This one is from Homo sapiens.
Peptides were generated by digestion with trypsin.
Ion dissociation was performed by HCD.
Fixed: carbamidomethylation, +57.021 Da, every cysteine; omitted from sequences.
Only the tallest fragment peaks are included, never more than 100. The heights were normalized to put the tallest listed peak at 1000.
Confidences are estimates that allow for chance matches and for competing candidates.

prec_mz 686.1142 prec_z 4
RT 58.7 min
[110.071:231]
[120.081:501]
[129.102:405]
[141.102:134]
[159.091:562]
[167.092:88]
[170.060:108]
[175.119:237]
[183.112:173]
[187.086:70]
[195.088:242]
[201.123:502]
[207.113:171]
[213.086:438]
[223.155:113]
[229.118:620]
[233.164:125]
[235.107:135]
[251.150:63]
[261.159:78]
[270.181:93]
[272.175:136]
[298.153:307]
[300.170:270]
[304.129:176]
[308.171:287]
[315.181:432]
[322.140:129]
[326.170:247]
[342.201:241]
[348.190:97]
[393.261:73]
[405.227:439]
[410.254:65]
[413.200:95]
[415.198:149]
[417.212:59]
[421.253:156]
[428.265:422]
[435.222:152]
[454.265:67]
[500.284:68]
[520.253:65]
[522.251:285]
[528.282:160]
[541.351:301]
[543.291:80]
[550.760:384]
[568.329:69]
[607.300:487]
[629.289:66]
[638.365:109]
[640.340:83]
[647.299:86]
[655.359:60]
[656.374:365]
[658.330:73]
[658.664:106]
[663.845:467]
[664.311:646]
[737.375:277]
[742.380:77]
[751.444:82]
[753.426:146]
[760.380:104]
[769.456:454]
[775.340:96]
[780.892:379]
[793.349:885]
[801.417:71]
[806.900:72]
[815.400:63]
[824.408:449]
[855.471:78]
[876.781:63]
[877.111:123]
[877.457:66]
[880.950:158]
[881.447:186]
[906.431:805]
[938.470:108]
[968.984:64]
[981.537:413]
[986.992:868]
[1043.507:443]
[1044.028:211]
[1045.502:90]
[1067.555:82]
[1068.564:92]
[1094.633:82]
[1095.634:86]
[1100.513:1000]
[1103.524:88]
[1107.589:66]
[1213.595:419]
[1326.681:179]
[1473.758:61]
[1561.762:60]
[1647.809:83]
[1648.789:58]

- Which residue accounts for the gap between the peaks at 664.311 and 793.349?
  The distance between the peaks is 129.038, which fits the residue mass of glutamate (E), 129.043.

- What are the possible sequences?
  {"IDIWKIPDISSFLLGHIEGSDMVR": "99%"}

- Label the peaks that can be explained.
  H immonium = 110.07, F immonium = 120.08, W immonium = 159.09, int. GH-28 = 167.09, y(1) = 175.12, int. GH = 195.09, a(2) = 201.12, int. SF-28 = 207.11, int. PD = 213.09, int. HI-28 = 223.16, b(2) = 229.12, int. FL-28 = 233.16, int. SF = 235.11, int. HI = 251.15, int. FL = 261.16, int. IW-28 = 272.18, int. IW = 300.17, int. SSF-18 = 304.13, int. LGH = 308.17, int. WK = 315.18, int. SSF = 322.14, int. IPD = 326.17, b(3) = 342.20, int. SFL = 348.19, y(3) = 405.23, int. PDIS = 413.20, int. DIW = 415.20, int. LLGH = 421.25, int. IWK = 428.27, int. ISSF = 435.22, int. KIPD = 454.27, a(4) = 500.28, y(4) = 520.25, y(9)(2+) = 522.25, b(4) = 528.28, int. IWKI = 541.35, int. DIWK = 543.29, y(10)(2+) = 550.76, y(11)(2+) = 607.30, b(5)-18 = 638.37, int. PDISSF = 647.30, b(5) = 656.37, y(18)(3+) = 658.33, y(18)(3+) isotope = 658.66, y(12)(2+) = 663.85, y(6) = 664.31, y(13)(2+) = 737.38, b(6)-18 = 751.44, b(6) = 769.46, y(7)-18 = 775.34, y(14)(2+) = 780.89, y(7) = 793.35, y(15)-18(2+) = 815.40, y(15)(2+) = 824.41, y(23)(3+) = 876.78, y(23)(3+) isotope = 877.11, y(16)(2+) = 880.95, y(16)(2+) isotope = 881.45, y(8) = 906.43, y(17)(2+) = 938.47, b(8) = 981.54, y(18)(2+) = 986.99, b(9) = 1094.63, b(9) isotope = 1095.63, y(10) = 1100.51, y(20)(2+) = 1107.59, y(11) = 1213.60, y(12) = 1326.68, y(13) = 1473.76, y(15) = 1647.81

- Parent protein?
  Protein O-mannose kinase (POMK, Q9H5K3), residues 280 to 303.